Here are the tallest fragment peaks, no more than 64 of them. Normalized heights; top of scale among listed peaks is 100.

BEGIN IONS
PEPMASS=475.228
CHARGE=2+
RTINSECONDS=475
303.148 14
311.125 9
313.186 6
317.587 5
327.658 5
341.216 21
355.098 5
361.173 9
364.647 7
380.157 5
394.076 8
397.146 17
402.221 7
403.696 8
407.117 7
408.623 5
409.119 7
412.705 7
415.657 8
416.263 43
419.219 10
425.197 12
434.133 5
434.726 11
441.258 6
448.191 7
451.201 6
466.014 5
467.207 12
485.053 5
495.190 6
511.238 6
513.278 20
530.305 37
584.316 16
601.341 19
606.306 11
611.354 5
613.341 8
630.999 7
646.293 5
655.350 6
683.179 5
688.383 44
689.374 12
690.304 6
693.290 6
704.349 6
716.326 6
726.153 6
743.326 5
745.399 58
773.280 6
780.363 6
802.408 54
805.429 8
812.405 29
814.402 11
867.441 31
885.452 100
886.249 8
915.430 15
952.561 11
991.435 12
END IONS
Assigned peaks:
416.26 → y3 +IQR
530.31 → y4 +N
601.34 → y5 +A
688.38 → y6 +S
745.40 → y7 +G
802.41 → y8 +G
513.28 → y4-NH3
584.32 → y5-NH3
ID: M(ox)GGSANIQR (confidence 99%)
Modifications: oxidation on M1
Molecular formula: C36H64N14O14S
Matched intensity: 33%
Bonds covered: 6 of 8
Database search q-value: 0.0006
Taxon: Flavobacterium johnsoniae
Neutral mass: 948.441 Da
Order not shown by the fragments: I7-R9

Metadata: The sample under study is from Flavobacterium johnsoniae. enzyme=trypsin. Instrument of acquisition: timsTOF Pro.